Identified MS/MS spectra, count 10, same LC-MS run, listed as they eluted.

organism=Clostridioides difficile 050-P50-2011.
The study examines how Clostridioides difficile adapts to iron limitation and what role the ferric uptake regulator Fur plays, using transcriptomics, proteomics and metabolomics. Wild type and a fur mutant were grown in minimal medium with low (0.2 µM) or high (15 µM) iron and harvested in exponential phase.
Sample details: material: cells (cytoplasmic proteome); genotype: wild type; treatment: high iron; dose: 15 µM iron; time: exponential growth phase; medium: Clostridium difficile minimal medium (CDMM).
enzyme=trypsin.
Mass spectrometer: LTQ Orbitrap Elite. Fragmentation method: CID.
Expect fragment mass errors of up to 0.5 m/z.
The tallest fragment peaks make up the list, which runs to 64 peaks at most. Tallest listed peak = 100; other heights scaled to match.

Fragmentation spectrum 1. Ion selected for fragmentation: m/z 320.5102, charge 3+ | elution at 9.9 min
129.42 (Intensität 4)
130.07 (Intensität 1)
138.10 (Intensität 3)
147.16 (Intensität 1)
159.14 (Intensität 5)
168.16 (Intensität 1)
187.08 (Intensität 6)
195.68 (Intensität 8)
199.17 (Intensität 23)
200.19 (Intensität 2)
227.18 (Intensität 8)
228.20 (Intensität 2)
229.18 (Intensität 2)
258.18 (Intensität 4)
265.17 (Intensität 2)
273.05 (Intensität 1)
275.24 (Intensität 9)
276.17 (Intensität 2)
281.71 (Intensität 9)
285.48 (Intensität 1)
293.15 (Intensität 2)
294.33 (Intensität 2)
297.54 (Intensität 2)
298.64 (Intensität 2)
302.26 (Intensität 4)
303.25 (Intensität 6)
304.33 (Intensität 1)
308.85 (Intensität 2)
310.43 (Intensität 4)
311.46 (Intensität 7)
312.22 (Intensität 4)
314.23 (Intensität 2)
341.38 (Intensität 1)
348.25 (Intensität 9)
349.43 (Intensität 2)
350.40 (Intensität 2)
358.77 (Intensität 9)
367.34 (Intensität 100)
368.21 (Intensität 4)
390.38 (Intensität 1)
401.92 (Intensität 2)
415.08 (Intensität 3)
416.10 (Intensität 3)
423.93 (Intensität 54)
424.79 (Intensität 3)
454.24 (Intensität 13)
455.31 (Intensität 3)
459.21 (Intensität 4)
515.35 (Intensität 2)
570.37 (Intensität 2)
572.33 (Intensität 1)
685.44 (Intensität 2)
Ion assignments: 195.68 y3++, 199.17 a2, 227.18 b2, 258.18 y2-NH3, 275.24 y2, 310.43 y5++, 367.34 y6++, 423.93 y7++
Proposed sequence: LINNDDKK
Estimated confidence: secure, 99%
Lower-ranked matches: n/a
Calculated mass: 958.5084 Da; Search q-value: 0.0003; Protein's organism: Clostridioides difficile; Precursor neutral mass: 958.509 Da

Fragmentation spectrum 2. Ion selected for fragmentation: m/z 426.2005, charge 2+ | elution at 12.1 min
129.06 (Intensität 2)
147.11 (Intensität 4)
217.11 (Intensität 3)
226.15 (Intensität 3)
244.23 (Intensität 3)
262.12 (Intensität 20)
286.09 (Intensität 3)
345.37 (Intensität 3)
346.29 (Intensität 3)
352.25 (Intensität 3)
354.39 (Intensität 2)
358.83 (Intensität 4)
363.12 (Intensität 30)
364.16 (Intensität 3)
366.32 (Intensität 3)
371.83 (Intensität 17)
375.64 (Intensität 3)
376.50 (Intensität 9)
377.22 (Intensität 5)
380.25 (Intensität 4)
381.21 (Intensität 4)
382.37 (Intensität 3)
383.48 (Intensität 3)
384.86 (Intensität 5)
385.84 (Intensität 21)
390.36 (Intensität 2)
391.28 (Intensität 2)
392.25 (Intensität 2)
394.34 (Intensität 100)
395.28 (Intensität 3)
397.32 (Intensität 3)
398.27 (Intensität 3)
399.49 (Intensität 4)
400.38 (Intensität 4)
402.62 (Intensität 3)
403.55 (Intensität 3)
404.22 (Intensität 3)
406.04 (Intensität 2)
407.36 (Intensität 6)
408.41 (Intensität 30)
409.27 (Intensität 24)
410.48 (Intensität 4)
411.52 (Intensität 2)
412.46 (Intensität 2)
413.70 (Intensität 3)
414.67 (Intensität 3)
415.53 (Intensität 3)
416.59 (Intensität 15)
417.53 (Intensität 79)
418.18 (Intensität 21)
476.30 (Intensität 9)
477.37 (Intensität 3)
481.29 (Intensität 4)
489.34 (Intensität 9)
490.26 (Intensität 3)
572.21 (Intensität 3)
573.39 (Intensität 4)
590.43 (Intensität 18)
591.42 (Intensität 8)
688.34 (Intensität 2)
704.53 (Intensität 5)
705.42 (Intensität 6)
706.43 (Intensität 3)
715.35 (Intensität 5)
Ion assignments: 147.11 y1, 262.12 b2 or y2, 346.29 y3-NH3, 363.12 y3, 364.16 y3 isotope, 376.50 b3, 417.53 p-H2O++, 418.18 p-NH3++, 476.30 y4, 477.37 y4 isotope, 489.34 b4, 490.26 b4 isotope, 590.43 y5 or b5, 688.34 b6-NH3, 704.53 y6, 705.42 b6, 706.43 b6 isotope
Proposed sequence: M[Oxidation]NNLTDK
Estimated confidence: secure, 99%
Lower-ranked matches: n/a
Calculated mass: 850.3855 Da; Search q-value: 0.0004; Precursor neutral mass: 850.386 Da

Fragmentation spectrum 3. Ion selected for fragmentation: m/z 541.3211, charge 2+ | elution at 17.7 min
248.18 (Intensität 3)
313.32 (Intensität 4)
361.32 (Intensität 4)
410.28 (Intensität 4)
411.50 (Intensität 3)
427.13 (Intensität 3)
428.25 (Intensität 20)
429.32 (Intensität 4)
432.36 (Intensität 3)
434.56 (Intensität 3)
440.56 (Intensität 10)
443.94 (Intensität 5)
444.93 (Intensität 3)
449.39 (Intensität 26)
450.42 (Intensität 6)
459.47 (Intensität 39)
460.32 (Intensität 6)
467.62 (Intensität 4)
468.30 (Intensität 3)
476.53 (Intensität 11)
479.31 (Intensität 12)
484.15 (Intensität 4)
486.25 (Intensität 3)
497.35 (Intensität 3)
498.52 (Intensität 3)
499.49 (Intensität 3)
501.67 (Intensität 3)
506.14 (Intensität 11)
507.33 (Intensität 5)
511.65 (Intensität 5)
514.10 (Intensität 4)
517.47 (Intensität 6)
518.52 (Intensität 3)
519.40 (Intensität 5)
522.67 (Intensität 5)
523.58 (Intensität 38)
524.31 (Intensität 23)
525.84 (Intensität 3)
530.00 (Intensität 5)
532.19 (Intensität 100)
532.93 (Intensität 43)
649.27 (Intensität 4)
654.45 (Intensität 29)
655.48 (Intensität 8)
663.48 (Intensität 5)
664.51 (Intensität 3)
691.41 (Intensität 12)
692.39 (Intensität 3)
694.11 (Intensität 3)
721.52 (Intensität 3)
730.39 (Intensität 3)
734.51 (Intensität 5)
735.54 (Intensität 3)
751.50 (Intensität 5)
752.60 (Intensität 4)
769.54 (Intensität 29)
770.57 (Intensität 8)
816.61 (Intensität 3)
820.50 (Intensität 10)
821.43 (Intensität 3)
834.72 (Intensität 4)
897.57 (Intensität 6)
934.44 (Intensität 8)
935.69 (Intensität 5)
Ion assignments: 248.18 y2, 313.32 b3, 361.32 y3, 410.28 b4-H2O, 428.25 b4, 429.32 b4 isotope, 449.39 y8++, 459.47 b9-H2O++, 460.32 y4, 506.14 y9++, 517.47 y5, 532.19 p-H2O++, 654.45 y6, 655.48 y6 isotope, 721.52 b7, 751.50 y7-H2O, 769.54 y7, 770.57 y7 isotope, 816.61 b8-H2O, 897.57 y8, 935.69 b9
Proposed sequence: ALKDHGVITK
Estimated confidence: secure, 99%
Lower-ranked matches: n/a
Calculated mass: 1080.6291 Da; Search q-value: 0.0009; Precursor neutral mass: 1080.628 Da

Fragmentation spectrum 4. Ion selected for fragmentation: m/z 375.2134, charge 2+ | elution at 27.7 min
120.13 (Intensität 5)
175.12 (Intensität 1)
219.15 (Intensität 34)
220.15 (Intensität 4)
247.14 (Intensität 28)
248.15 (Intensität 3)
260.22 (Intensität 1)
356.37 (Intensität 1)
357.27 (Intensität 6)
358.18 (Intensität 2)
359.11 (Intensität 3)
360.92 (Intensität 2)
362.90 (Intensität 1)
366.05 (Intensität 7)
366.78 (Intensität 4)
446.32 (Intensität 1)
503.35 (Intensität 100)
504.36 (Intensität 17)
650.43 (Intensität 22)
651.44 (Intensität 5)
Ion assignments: 120.13 immonium F, 219.15 a2, 247.14 b2, 503.35 y5, 504.36 y5 isotope, 650.43 y6, 651.44 y6 isotope
Proposed sequence: VFGEVAK
Estimated confidence: secure, 98%
Lower-ranked matches: n/a
Calculated mass: 748.4119 Da; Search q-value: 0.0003; Precursor neutral mass: 748.412 Da

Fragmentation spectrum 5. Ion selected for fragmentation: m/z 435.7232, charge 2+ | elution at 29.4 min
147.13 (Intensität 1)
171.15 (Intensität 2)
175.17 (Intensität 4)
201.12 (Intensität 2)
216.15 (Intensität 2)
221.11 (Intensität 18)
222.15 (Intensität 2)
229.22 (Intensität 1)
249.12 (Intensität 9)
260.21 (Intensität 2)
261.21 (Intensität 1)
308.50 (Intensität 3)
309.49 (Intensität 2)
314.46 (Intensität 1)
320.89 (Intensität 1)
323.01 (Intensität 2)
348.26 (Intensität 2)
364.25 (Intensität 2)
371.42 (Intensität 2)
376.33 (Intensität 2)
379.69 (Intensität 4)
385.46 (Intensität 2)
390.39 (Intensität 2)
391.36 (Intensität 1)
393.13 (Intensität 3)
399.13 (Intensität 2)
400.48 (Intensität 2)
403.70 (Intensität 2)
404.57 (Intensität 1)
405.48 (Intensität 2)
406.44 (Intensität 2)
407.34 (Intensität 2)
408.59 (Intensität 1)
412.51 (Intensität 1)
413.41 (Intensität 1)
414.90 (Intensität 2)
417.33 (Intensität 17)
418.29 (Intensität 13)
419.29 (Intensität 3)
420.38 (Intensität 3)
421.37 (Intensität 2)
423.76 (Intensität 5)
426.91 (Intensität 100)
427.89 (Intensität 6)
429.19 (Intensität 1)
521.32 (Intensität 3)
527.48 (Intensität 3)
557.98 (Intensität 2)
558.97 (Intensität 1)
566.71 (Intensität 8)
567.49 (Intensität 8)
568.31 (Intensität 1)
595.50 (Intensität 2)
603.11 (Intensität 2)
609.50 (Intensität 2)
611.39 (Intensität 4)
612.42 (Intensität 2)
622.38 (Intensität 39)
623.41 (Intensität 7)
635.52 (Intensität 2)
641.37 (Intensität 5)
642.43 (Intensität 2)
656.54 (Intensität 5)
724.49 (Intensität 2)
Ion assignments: 221.11 a2, 249.12 b2, 260.21 y2, 426.91 p-H2O++, 521.32 y4, 611.39 b5, 622.38 y5, 623.41 y5 isotope
Proposed sequence: TFTNM[Oxidation]LK
Estimated confidence: secure, 99%
Lower-ranked matches: n/a
Calculated mass: 869.4317 Da; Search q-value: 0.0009; Precursor neutral mass: 869.432 Da

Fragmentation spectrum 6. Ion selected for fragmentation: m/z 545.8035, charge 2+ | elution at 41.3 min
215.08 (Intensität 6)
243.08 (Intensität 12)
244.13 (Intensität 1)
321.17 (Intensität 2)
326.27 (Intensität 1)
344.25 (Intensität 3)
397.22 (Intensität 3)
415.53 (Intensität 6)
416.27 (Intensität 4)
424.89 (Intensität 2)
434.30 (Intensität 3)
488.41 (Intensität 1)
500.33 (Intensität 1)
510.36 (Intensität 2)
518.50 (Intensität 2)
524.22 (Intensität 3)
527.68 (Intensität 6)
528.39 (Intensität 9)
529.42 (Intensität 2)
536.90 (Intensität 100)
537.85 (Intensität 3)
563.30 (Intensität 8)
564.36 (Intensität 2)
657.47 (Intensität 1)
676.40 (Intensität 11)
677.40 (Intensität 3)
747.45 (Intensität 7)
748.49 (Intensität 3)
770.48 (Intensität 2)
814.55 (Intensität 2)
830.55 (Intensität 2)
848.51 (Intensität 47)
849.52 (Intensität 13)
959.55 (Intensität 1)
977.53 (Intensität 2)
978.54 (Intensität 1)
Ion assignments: 215.08 a2, 243.08 b2, 321.17 y3, 344.25 b3, 397.22 b4-H2O, 416.27 y4-H2O, 434.30 y4, 510.36 b5-H2O, 528.39 b5, 529.42 b5 isotope, 536.90 p-H2O++, 563.30 y5, 564.36 y5 isotope, 676.40 y6, 677.40 y6 isotope, 747.45 y7, 748.49 y7 isotope, 770.48 b7, 848.51 y8, 849.52 y8 isotope, 959.55 y9-H2O, 977.53 y9, 978.54 y9 isotope
Proposed sequence: IETAIELSSK
Estimated confidence: secure, 99%
Lower-ranked matches: n/a
Calculated mass: 1089.5918 Da; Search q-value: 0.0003; Protein's organism: Clostridioides difficile; Precursor neutral mass: 1089.592 Da

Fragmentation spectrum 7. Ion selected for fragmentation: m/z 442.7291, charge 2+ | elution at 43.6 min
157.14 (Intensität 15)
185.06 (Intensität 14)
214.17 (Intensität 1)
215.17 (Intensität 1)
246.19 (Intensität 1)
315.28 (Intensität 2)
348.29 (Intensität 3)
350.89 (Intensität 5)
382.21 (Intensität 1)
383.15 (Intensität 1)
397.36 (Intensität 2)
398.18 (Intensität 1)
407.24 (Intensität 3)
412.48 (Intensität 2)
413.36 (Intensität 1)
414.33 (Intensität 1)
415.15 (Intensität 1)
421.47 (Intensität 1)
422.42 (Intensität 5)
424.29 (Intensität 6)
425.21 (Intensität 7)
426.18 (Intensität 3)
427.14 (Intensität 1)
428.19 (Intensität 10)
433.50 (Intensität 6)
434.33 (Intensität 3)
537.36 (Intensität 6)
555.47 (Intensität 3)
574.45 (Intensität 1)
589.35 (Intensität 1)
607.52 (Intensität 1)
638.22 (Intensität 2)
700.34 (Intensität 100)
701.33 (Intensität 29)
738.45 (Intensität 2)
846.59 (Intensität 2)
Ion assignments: 157.14 a2, 185.06 b2, 348.29 b3, 350.89 y6++, 407.24 y7++, 422.42 y4, 537.36 y5, 700.34 y6, 701.33 y6 isotope
Proposed sequence: AIYDAGFK
Estimated confidence: secure, 99%
Lower-ranked matches: n/a
Calculated mass: 883.4440 Da; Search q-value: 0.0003; Precursor neutral mass: 883.444 Da

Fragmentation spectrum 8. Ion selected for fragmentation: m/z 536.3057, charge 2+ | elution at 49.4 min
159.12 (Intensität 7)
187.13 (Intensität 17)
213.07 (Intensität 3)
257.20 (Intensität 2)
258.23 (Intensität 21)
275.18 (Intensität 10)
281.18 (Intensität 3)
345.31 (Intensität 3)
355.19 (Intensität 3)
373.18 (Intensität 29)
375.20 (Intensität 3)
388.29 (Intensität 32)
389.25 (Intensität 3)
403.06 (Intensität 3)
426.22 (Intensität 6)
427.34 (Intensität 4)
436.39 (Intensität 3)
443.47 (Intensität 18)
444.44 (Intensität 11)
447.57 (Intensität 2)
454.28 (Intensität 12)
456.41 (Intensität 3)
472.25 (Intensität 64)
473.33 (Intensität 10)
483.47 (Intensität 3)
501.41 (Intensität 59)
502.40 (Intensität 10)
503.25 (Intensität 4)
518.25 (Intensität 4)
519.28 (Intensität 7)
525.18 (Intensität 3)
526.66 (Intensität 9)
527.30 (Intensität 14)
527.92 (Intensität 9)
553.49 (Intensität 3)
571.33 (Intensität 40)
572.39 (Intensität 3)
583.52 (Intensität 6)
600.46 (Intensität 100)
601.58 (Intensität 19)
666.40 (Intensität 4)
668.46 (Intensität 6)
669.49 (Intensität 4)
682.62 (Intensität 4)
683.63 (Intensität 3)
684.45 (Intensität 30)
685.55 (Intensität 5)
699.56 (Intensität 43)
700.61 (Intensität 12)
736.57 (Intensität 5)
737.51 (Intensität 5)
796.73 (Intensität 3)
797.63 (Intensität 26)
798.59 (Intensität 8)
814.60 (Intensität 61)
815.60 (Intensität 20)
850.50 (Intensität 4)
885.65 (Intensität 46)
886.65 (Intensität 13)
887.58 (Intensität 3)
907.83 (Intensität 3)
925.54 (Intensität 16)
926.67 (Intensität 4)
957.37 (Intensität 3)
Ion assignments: 159.12 a2, 187.13 b2, 257.20 y2-H2O, 258.23 b3 or y2-NH3, 275.18 y2, 355.19 b4-H2O, 373.18 b4, 388.29 y3, 389.25 y3 isotope, 443.47 y8++, 454.28 b5-H2O, 472.25 b5, 473.33 b5 isotope, 483.47 y4-H2O, 501.41 y4, 502.40 y4 isotope, 527.30 p-H2O++, 571.33 b6, 572.39 b6 isotope, 583.52 y5-NH3, 600.46 y5, 601.58 y5 isotope, 666.40 b7-H2O, 684.45 b7, 685.55 b7 isotope, 699.56 y6, 700.61 y6 isotope, 797.63 b8 or y7-NH3, 814.60 y7, 815.60 y7 isotope, 885.65 y8, 886.65 y8 isotope, 925.54 b9, 926.67 b9 isotope
Proposed sequence: DAADVVLLQK
Estimated confidence: secure, 99%
Lower-ranked matches: n/a
Calculated mass: 1070.5972 Da; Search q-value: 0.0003; Precursor neutral mass: 1070.597 Da

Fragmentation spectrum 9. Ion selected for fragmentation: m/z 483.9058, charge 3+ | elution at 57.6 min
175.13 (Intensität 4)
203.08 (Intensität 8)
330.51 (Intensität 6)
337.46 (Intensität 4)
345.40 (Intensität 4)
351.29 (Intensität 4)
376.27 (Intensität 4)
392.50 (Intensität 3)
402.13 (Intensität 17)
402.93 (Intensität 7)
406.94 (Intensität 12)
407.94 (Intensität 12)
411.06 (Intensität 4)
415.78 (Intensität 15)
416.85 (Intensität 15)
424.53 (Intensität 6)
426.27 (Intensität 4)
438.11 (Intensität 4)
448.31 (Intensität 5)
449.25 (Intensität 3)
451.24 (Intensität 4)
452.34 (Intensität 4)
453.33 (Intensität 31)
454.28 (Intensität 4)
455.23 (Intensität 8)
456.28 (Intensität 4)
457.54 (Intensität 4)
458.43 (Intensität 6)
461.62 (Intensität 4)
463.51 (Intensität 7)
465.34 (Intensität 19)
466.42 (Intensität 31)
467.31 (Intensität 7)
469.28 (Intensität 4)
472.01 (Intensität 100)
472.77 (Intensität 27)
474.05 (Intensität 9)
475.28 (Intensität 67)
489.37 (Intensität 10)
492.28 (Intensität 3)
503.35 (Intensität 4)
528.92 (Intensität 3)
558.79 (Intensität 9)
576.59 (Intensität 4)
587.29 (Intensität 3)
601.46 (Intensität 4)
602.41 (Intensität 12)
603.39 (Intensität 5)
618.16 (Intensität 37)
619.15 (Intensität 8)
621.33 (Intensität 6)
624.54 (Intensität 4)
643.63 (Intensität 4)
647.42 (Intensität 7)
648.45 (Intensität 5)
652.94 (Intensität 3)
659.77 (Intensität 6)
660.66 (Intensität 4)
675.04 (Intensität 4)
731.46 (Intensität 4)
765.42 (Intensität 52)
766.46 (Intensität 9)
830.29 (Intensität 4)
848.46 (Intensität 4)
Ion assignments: 407.94 y7-H2O++, 415.78 b7-H2O++, 469.28 b4-H2O, 489.37 y4, 602.41 y5, 603.39 y5 isotope, 618.16 b5, 619.15 b5 isotope, 731.46 y6, 848.46 b7
Proposed sequence: HTTFMTEIENVK
Estimated confidence: probable, 85%
Lower-ranked matches: n/a
Calculated mass: 1448.6970 Da; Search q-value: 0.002; Precursor neutral mass: 1448.696 Da

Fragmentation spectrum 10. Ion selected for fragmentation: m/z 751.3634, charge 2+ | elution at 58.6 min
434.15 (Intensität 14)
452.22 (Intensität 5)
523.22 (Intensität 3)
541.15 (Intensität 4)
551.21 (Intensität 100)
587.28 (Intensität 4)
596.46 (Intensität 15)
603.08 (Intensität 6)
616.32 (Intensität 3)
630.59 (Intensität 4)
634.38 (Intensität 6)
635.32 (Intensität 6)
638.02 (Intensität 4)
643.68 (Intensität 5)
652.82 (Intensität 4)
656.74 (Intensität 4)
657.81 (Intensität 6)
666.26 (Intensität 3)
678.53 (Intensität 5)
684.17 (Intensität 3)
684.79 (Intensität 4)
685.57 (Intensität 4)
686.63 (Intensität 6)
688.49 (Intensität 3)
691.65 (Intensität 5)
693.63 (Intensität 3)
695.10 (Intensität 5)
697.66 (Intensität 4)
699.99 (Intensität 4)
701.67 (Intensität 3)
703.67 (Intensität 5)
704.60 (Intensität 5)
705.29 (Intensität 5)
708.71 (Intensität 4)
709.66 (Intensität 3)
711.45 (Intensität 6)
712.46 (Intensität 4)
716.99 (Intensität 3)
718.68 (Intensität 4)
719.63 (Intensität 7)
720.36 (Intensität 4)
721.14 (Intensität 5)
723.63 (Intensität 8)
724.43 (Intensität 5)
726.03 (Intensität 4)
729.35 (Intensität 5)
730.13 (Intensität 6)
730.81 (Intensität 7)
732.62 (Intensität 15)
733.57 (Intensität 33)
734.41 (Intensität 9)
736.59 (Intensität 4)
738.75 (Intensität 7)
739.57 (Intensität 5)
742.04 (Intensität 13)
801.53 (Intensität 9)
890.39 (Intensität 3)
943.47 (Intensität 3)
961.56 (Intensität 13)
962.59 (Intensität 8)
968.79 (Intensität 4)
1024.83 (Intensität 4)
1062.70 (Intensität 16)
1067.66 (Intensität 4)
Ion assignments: 523.22 b4-H2O, 541.15 b4, 596.46 y10-H2O++, 742.04 p-H2O++, 961.56 y8, 962.59 y8 isotope, 1062.70 y9
Proposed sequence: YEM[Oxidation]TPTQFIDLK
Estimated confidence: probable, 90%
Lower-ranked matches: n/a
Calculated mass: 1500.7170 Da; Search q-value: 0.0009; Precursor neutral mass: 1500.712 Da